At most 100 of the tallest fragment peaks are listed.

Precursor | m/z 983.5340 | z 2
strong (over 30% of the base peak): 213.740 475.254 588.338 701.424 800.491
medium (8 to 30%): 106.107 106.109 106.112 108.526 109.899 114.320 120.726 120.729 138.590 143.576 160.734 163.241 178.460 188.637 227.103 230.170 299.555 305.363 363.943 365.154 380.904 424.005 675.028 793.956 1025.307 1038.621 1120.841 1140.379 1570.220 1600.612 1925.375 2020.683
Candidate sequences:
- [TMT6plex]-NMIIVPEMTGSIIGVY - leaning, 70%
Observed mass: 1965.053 Da
Fragment assignments: 230.170 = cleaved tag, 475.254 = b(2), 588.338 = b(3), 701.424 = b(4), 800.491 = b(5)

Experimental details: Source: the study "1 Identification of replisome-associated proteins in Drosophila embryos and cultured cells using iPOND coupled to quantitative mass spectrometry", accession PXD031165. The sample comes from Drosophila melanogaster. Sample details: material: whole embryos; time: 3-5 h after egg laying (post-MZT); extract: iPOND streptavidin pull-down of EdU-labelled nascent chromatin; multiplexed conditions: EdU pulse and thymidine chase replicates. Digestion of the proteins employed trypsin. Which fragmentation method? HCD.